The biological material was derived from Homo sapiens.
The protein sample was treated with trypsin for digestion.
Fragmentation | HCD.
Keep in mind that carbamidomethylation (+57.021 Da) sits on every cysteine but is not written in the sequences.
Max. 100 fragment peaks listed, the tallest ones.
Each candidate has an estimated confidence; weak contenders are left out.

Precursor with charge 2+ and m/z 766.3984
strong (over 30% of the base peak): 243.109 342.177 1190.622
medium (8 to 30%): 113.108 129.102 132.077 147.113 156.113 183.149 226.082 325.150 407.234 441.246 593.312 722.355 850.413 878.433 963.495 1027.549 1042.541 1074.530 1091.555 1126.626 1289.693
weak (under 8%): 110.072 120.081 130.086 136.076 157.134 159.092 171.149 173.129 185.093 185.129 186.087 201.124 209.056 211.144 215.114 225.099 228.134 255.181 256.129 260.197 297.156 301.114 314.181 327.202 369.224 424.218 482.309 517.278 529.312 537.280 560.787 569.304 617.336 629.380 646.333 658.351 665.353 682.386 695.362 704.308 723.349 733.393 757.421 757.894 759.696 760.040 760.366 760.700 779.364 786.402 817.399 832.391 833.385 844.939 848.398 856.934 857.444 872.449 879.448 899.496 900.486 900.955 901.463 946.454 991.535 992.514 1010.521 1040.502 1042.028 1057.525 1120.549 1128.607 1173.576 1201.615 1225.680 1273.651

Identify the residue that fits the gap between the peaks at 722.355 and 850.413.
The spacing of 128.058 matches glutamine (Q), whose residue mass is 128.059.

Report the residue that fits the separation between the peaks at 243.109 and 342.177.
That is a gap of 99.068, so it matches valine (V) (residue mass 99.068).

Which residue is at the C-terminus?
K (lysine).

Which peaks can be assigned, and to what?
147.113,y1
260.197,y2
407.234,y3
593.312,y4
722.355,y5
850.413,y6
963.495,y7
1091.555,y8
1190.622,y9
1289.693,y10
243.109,b2
342.177,b3
441.246,b4
569.304,b5
682.386,b6
129.102,y1-H2O
130.086,y1-NH3
529.312,y4-CH4SO
658.351,y5-CH4SO
833.385,y6-NH3
899.496,y7-CH4SO
1074.530,y8-NH3
537.280,y8-H2O++
1126.626,y9-CH4SO
225.099,b2-H2O
226.082,b2-NH3
325.150,b3-NH3
424.218,b4-NH3
215.114,a2
314.181,a3
757.894,parent-NH3++
228.134,internal-QV
327.202,internal-QVV
159.092,W immonium

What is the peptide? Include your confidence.
#1 NQVVQLQEWM(+15.99)IK, 0.99

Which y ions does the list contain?
y1, y2, y3, y4, y5, y6, y7, y8, y9 and y10.

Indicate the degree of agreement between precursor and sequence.
By calculation the m/z is 766.4005, which means an error of -2.7 ppm.

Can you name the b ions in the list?
b2, b3, b4, b5 and b6.

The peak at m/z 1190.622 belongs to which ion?
Peak at m/z 1190.622, assigned y9: the last 9 residues (VQLQEWMIK), charge 1+.